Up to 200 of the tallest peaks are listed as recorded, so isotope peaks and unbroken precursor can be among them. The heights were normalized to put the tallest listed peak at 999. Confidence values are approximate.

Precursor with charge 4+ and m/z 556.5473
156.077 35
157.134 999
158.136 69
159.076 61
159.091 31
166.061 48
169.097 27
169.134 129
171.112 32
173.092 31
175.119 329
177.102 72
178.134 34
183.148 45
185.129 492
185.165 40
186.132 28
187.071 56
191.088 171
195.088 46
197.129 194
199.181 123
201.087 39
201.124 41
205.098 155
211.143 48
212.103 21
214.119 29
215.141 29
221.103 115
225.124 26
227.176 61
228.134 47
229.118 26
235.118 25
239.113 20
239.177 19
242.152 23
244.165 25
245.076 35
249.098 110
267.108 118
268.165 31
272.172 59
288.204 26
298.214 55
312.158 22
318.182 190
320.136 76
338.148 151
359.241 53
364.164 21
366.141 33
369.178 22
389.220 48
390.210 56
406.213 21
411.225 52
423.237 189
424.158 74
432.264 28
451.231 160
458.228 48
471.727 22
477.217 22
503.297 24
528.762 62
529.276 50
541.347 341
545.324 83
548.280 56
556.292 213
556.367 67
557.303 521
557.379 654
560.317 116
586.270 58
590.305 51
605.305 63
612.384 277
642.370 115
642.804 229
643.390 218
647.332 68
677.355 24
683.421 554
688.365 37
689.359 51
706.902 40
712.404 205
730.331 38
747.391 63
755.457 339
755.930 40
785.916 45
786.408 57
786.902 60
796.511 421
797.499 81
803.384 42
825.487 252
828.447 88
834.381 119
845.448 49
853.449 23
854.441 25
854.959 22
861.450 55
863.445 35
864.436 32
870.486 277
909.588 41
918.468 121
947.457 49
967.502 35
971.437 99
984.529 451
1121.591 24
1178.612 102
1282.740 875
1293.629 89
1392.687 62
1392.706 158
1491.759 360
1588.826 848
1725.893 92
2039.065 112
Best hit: ALLAEHPVVDGHNDLPWALR
How sure: 0.99
Close rivals: none close
Modified residues: none
Chemical formula: C101H155N29O28
Monoisotopic mass: 2222.1596 Da
Error: +0.2 ppm
Protein: Membrane dipeptidase (Peptidase family M19) (SRIMR7_24930, A0ABY3Z503)
Location: 10-29
Organism: Streptomyces rimosus
Order taken from the database: A1-L2, A4-E5
Assigned peaks: 157.134 is a2, 158.136 is a2 M+1, 159.091 is immonium W, 169.134 is int. PV-CO, 173.092 is int. AE-CO, 175.119 is y1, 183.148 is int. LP-CO, 185.129 is b2, 186.132 is b2 M+1, 195.088 is int. GH, 197.129 is int. PV, 199.181 is int. LL-CO, 201.087 is int. AE, 201.124 is int. DL-CO, 211.143 is int. LP, 227.176 is int. LL, 229.118 is int. DL, 235.118 is int. HP, 239.113 is int. EH-CO, 249.098 is int. EH-H2O, 267.108 is int. EH, 288.204 is y2, 298.214 is b3, 318.182 is b6^2, 320.136 is int. AEH-H2O, 338.148 is int. AEH, 359.241 is y3, 364.164 is int. EHP, 411.225 is int. PVVD, 424.158 is int. DGHN, 451.231 is int. LAEH, 545.324 is y4, 605.305 is int. PVVDGH, 642.370 is y5, 647.332 is y11^2, 677.355 is b13^2, 755.457 is y6, 785.916 is y14-H2O^2, 786.408 is y14-NH3^2, 853.449 is y7-NH3, 854.441 is y15-H2O^2, 863.445 is y15^2, 870.486 is y7, 967.502 is y8-NH3, 984.529 is y8, 1121.591 is y9, 1178.612 is y10, 1293.629 is y11, 1392.706 is y12, 1491.759 is y13, 1588.826 is y14, 1725.893 is y15, 2039.065 is y18

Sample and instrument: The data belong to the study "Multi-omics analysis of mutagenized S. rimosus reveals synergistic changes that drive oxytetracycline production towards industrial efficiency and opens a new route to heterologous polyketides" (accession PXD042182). Sampled organism(s): Streptomyces rimosus subsp. rimosus. Proteins were digested with trypsin. Data acquired on Q Exactive HF. Processing: isotope clusters collapsed and converted to charge 1; other peaks left as measured.